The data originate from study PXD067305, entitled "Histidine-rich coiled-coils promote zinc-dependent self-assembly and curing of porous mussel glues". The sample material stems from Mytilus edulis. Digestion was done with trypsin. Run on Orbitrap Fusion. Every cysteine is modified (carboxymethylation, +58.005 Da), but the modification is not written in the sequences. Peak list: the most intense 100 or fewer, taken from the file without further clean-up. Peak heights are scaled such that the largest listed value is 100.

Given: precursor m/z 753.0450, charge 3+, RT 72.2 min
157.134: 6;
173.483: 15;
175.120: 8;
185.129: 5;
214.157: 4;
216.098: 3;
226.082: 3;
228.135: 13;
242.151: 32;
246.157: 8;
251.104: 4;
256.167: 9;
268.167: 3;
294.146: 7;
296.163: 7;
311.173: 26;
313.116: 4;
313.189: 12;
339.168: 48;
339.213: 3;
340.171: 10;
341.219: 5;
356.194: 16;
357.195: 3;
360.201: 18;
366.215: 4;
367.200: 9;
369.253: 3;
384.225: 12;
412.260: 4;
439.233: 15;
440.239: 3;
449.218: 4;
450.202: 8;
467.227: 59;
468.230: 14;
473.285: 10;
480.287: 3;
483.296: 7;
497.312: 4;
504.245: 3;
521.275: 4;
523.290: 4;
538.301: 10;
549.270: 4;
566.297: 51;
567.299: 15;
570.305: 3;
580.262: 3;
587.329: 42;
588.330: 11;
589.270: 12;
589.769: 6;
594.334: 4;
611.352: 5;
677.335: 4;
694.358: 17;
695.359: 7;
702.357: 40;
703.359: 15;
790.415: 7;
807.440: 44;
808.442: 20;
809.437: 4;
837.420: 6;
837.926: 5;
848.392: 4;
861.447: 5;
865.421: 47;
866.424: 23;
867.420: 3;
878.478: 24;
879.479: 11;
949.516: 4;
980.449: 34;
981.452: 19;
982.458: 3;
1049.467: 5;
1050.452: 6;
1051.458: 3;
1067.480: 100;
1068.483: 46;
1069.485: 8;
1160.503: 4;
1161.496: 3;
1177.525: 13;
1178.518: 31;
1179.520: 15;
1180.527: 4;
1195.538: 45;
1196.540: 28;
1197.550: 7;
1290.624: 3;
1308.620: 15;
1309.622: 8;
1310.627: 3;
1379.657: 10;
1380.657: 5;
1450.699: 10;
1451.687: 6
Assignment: (pyro)-QNLQVQLAAIQSDYDNLNAR
ID confidence: almost certain
Elemental formula: C96H153N29O34
Calculated mass: 2256.1135 Da
Precursor mass error: -0.1 ppm
Matched intensity: 92%
Backbone bonds with an ion: 18 of 19
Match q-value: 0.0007
From protein: Paramyosin (MEDL_24660, A0A8S3RM96)
Protein positions: 253-272
Species: Mytilus edulis
Order not fixed by the main ion series: Q1-N2
Explained peaks:
- 1067.480: y9
- 467.227: b4
- 566.297: b5
- 339.168: b3
- 865.421: y7
- 1068.483: y9 iso1
- 1195.538: y10
- 807.440: b7
- 587.329: y5
- 702.357: y6
- 980.449: y8
- 242.151: int LQ
- 1178.518: y10-NH3
- 1196.540: y10 iso1
- 311.173: a3
- 878.478: b8
- 866.424: y7 iso1
- 808.442: b7 iso1
- 981.452: y8 iso1
- 360.201: y3
- 694.358: b6
- 356.194: int NLQ
- 1308.620: y11
- 567.299: b5 iso1
- 439.233: a4
- 703.359: y6 iso1
- 1179.520: y10-NH3 iso1
- 468.230: b4 iso1
- 228.135: int NL
- 1177.525: y10-H2O
- 589.270: y10-H2O++
- 313.189: int QLA
- 384.225: int QLAA
- 588.330: y5 iso1
- 879.479: b8 iso1
- 538.301: a5
- 473.285: y4
- 1379.657: y12
- 1450.699: y13
- 340.171: b3 iso1
- 256.167: int LAA
- 1069.485: y9 iso2
- 175.120: y1
- 1309.622: y11 iso1
- 450.202: b4-NH3
- 246.157: y2
- 790.415: b7-NH3
- 1197.550: y10 iso2
- 695.359: b6 iso1
- 837.420: y15-H2O++
- 157.134: int LA-CO
- 589.769: y10-H2O++ iso1
- 1050.452: y9-NH3
- 861.447: b8-NH3
- 1380.657: y12 iso1
- 185.129: int LA
- 341.219: int LQV
- 837.926: y15-H2O++ iso1
- 1049.467: y9-H2O
- 549.270: b5-NH3
- 412.260: int VQLA
- 949.516: b9
- 677.335: b6-NH3
- 214.157: int LQ-CO
- 848.392: y7-NH3
- 449.218: b4-H2O
- 1180.527: y10-NH3 iso2
- 1310.627: y11 iso2
- 570.305: y5-NH3
- 440.239: a4 iso1
- 1051.458: y9-NH3 iso1
- 226.082: b2
- 867.420: y7 iso2
- 982.458: y8 iso2
- 369.253: int LAAI
- 1290.624: y11-H2O
- 357.195: int NLQ iso1
- 216.098: int QS